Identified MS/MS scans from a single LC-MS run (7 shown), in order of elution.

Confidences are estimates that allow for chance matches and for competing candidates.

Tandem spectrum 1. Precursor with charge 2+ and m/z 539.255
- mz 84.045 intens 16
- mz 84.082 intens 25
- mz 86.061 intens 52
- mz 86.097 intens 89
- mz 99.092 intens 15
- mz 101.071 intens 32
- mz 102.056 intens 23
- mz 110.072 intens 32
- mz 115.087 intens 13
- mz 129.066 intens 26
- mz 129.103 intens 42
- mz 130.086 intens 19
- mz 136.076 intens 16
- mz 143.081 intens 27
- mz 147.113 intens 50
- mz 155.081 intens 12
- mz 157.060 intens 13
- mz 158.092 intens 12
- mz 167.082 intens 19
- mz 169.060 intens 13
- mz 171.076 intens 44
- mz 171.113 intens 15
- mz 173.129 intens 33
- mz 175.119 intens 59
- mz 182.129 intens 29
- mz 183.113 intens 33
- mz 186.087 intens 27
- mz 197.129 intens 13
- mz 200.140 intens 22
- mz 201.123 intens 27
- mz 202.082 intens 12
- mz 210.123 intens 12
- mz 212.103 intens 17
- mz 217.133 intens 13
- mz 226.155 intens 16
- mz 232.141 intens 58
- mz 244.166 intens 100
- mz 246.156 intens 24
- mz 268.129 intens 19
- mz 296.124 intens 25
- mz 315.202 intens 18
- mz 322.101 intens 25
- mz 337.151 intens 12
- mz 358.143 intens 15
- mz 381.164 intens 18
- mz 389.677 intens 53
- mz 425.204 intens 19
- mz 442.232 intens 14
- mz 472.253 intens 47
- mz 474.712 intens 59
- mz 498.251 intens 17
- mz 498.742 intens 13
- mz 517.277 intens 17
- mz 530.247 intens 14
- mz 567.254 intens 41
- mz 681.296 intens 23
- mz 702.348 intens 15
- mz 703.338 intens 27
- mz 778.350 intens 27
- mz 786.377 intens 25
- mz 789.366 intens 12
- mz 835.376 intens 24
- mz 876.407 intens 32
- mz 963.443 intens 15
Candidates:
1) QVM(ox)ADNVER [0.90]
Assignments: 175.119 (y1), 517.277 (y4), 703.338 (y6), 158.092 (y1-NH3), 786.377 (y7-CH4SO), 210.123 (b2-H2O), 358.143 (b3-NH3), 101.071 (a1), 200.140 (a2), 530.247 (parent-H2O++), 84.045 (imm E-H2O), 102.056 (imm E)

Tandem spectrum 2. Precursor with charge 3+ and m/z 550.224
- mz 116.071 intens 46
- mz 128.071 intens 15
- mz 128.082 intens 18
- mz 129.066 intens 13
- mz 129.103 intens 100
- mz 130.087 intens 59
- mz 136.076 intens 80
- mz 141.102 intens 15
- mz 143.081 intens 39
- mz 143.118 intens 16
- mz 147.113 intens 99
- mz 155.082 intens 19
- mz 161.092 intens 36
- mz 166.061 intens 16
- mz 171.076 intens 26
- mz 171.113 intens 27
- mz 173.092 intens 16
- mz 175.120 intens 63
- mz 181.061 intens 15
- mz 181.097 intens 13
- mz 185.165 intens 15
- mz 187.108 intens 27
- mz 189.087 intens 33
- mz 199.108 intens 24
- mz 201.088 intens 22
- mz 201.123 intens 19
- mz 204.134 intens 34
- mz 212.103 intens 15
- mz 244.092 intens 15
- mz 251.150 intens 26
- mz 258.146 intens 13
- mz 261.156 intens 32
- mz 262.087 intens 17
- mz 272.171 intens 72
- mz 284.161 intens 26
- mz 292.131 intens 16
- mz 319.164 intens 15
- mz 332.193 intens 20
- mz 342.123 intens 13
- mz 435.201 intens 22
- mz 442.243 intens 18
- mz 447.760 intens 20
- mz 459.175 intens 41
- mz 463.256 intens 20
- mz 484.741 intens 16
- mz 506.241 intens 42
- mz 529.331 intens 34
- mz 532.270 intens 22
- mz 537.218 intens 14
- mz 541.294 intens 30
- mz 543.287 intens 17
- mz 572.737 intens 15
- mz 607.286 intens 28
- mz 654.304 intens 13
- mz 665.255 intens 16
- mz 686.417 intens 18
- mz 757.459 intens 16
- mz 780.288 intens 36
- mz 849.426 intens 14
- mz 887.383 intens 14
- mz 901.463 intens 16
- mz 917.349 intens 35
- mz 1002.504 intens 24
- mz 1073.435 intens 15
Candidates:
1) STSNDAGVHDDDMER [0.99]
Assignments: 175.120 (y1), 435.201 (y3), 665.255 (y5), 780.288 (y6), 917.349 (y7), 459.175 (y7++), 1073.435 (y9), 537.218 (y9++), 572.737 (y10++), 189.087 (b2), 171.076 (b2-H2O), 161.092 (a2), 244.092 (internal DAG)

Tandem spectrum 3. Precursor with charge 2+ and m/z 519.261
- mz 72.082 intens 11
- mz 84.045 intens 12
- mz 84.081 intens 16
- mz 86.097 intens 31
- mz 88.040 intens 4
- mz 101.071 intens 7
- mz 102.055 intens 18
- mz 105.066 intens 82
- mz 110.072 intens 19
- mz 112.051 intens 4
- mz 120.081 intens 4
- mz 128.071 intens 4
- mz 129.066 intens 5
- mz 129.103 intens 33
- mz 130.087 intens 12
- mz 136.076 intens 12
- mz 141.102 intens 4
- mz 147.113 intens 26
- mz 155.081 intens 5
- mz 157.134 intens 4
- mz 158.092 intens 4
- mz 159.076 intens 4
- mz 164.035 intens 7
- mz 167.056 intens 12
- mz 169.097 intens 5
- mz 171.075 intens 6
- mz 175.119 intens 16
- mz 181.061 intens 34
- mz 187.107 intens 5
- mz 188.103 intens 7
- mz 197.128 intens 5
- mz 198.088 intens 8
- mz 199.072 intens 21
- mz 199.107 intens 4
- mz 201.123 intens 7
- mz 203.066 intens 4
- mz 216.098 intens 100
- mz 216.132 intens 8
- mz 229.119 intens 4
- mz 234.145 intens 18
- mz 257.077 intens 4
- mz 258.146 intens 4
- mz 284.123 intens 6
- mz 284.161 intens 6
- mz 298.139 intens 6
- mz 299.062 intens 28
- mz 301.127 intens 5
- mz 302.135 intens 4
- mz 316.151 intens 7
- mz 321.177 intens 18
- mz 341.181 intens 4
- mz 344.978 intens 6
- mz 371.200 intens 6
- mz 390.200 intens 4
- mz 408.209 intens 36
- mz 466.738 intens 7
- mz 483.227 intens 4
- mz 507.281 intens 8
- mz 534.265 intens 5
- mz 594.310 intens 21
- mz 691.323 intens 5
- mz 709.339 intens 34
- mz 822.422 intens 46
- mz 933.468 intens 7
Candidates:
1) SQLDSVSSSK [0.99]
Assignments: 147.113 (y1), 234.145 (y2), 321.177 (y3), 408.209 (y4), 507.281 (y5), 594.310 (y6), 709.339 (y7), 822.422 (y8), 216.098 (b2), 129.103 (y1-H2O), 130.087 (y1-NH3), 216.132 (y2-H2O), 390.200 (y4-H2O), 691.323 (y7-H2O), 466.738 (y9-H2O++), 198.088 (b2-H2O), 199.072 (b2-NH3), 188.103 (a2), 169.097 (internal SV-H2O), 187.107 (internal SV), 201.123 (internal LD-CO), 203.066 (internal DS), 229.119 (internal LD), 284.123 (internal DSV-H2O), 298.139 (internal LDS-H2O), 302.135 (internal DSV), 316.151 (internal LDS), 72.082 (imm V), 84.045 (imm Q-NH3), 84.081 (imm K-NH3), 86.097 (imm L/I), 88.040 (imm D), 101.071 (imm Q)

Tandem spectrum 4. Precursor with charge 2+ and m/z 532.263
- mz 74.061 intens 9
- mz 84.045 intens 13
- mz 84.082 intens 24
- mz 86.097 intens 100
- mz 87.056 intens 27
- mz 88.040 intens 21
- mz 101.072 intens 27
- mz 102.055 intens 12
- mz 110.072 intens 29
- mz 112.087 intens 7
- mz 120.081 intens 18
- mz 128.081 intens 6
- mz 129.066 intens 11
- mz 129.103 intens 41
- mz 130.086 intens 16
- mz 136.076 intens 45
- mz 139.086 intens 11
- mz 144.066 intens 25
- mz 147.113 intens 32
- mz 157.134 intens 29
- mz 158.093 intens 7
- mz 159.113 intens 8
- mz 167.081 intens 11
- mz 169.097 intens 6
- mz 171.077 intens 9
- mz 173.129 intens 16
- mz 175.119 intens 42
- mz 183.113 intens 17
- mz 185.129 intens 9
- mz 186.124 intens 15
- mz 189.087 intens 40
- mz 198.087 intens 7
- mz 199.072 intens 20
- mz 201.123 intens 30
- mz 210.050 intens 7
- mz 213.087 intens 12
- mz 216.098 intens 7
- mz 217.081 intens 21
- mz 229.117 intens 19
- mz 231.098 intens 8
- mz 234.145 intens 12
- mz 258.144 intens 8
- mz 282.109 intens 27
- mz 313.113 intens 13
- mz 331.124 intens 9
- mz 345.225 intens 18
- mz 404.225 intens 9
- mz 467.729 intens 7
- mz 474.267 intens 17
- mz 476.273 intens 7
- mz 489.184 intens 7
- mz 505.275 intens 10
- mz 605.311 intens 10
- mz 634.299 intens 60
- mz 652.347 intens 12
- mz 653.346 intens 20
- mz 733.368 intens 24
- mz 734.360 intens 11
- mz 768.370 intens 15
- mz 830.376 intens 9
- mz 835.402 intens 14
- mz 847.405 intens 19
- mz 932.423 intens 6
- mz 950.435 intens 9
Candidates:
1) LDTEEEISK [0.99]
Assignments: 147.113 (y1), 234.145 (y2), 476.273 (y4), 605.311 (y5), 734.360 (y6), 835.402 (y7), 950.435 (y8), 229.117 (b2), 830.376 (b7), 129.103 (y1-H2O), 130.086 (y1-NH3), 932.423 (y8-H2O), 201.123 (a2), 489.184 (internal TEEE), 74.061 (imm T), 84.045 (imm E-H2O), 84.082 (imm K-NH3), 86.097 (imm L/I), 88.040 (imm D), 102.055 (imm E)

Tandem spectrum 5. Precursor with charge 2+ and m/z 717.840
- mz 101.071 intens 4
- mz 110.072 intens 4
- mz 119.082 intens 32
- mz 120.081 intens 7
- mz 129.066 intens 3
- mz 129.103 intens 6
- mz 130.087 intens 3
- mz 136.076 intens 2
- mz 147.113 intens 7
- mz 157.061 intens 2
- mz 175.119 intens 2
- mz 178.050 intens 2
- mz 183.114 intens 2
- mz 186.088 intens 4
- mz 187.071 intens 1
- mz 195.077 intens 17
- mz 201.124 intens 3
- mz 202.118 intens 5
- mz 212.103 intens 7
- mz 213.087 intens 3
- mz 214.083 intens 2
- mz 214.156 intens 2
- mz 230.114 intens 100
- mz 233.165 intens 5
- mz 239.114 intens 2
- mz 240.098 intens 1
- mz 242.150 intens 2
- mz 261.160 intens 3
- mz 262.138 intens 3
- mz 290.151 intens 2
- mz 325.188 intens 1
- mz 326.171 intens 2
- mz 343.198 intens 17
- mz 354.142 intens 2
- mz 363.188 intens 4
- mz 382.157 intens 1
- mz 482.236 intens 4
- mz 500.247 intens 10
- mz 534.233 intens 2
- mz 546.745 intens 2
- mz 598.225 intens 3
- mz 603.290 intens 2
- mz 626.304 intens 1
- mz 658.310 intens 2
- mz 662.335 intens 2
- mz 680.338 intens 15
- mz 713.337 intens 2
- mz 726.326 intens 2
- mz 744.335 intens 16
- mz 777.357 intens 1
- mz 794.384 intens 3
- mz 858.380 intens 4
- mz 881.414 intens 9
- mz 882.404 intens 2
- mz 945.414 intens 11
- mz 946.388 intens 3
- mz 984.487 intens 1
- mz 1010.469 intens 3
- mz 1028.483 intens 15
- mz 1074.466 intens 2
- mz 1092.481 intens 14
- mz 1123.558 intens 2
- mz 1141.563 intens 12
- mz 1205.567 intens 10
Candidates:
1) TQIFSNPM(ox)HTDK [0.99]
Assignments: 147.113 (y1), 262.138 (y2), 363.188 (y3), 500.247 (y4), 744.335 (y6), 858.380 (y7), 945.414 (y8), 1092.481 (y9), 546.745 (y9++), 1205.567 (y10), 603.290 (y10++), 230.114 (b2), 343.198 (b3), 129.103 (y1-H2O), 130.087 (y1-NH3), 482.236 (y4-H2O), 680.338 (y6-CH4SO), 726.326 (y6-H2O), 794.384 (y7-CH4SO), 881.414 (y8-CH4SO), 1028.483 (y9-CH4SO), 1074.466 (y9-H2O), 1141.563 (y10-CH4SO), 658.310 (y11-H2O++), 212.103 (b2-H2O), 213.087 (b2-NH3), 325.188 (b3-H2O), 326.171 (b3-NH3), 202.118 (a2), 214.156 (internal QI-CO), 233.165 (internal IF-CO), 239.114 (internal HT), 242.150 (internal QI), 261.160 (internal IF), 354.142 (internal HTD), 382.157 (internal PM(ox)H), 101.071 (imm Q), 110.072 (imm H), 120.081 (imm F)

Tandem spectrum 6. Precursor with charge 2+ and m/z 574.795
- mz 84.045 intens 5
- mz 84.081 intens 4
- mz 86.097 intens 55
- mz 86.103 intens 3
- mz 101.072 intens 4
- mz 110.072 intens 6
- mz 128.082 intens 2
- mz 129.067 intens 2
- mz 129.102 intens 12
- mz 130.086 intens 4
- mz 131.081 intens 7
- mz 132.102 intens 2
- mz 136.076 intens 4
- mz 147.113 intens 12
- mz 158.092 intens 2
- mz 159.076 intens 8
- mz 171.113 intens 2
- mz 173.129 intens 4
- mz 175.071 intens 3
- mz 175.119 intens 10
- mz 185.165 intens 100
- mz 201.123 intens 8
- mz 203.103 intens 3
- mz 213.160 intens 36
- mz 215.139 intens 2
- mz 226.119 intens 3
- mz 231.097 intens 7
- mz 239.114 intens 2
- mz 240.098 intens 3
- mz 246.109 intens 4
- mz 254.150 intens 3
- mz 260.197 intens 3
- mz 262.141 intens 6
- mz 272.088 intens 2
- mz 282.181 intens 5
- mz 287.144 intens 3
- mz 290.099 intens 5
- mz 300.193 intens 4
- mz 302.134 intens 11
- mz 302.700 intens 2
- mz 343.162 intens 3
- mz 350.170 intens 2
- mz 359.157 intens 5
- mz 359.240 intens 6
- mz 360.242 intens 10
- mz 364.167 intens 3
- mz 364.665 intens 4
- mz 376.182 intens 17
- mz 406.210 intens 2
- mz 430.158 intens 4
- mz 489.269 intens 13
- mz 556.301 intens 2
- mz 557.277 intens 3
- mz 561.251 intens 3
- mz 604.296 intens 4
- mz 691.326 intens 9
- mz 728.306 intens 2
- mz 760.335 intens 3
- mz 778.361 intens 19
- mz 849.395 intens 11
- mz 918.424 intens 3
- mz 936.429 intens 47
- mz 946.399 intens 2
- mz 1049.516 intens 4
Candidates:
1) VLSASSDLNDK [0.99]
Assignments: 147.113 (y1), 262.141 (y2), 376.182 (y3), 489.269 (y4), 604.296 (y5), 691.326 (y6), 778.361 (y7), 849.395 (y8), 936.429 (y9), 1049.516 (y10), 213.160 (b2), 300.193 (b3), 129.102 (y1-H2O), 130.086 (y1-NH3), 359.157 (y3-NH3), 918.424 (y9-H2O), 282.181 (b3-H2O), 185.165 (a2), 131.081 (internal SA-CO), 159.076 (internal SA), 173.129 (internal LS-CO), 175.071 (internal SS), 201.123 (internal LS), 246.109 (internal SAS), 272.088 (internal SSD-H2O), 290.099 (internal SSD), 343.162 (internal DLN), 84.081 (imm K-NH3), 86.097 (imm L/I)

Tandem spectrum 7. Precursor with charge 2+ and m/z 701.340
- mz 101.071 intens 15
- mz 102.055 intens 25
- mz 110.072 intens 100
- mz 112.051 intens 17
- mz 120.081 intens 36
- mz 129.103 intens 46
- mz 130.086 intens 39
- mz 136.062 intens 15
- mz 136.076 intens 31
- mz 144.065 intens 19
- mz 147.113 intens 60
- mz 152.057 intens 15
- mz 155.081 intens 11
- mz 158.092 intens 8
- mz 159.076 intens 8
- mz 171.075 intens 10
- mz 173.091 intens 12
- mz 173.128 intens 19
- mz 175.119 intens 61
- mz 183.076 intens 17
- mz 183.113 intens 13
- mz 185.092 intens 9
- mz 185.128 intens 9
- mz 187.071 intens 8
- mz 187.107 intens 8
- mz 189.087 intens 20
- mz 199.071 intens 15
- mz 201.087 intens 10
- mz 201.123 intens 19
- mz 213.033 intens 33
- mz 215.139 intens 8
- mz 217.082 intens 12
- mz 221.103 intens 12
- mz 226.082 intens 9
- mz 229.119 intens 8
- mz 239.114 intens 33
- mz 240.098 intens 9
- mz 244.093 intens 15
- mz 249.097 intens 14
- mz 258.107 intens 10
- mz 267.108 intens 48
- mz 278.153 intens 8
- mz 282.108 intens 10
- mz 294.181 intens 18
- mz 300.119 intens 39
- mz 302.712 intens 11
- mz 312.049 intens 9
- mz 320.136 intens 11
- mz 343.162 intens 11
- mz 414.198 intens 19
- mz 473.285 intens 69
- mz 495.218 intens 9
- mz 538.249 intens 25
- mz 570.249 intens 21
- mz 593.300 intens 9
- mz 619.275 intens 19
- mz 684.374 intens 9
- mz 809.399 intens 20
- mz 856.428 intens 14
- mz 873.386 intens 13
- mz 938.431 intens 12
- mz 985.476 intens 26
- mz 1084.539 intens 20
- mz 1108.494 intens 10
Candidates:
1) DTTVENREYFK [0.99]
Assignments: 147.113 (y1), 294.181 (y2), 856.428 (y6), 985.476 (y7), 1084.539 (y8), 593.300 (y9++), 217.082 (b2), 1108.494 (b9), 129.103 (y1-H2O), 130.086 (y1-NH3), 199.071 (b2-H2O), 300.119 (b3-H2O), 619.275 (b10-H2O++), 189.087 (a2), 343.162 (internal VEN), 102.055 (imm E), 120.081 (imm F), 136.076 (imm Y)

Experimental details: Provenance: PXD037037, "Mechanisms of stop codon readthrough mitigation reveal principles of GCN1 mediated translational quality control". Species in the dataset: Caenorhabditis elegans and Homo sapiens. Protease for the digest: trypsin. The fragmentation method was HCD, and the measurements were made on Q Exactive HF.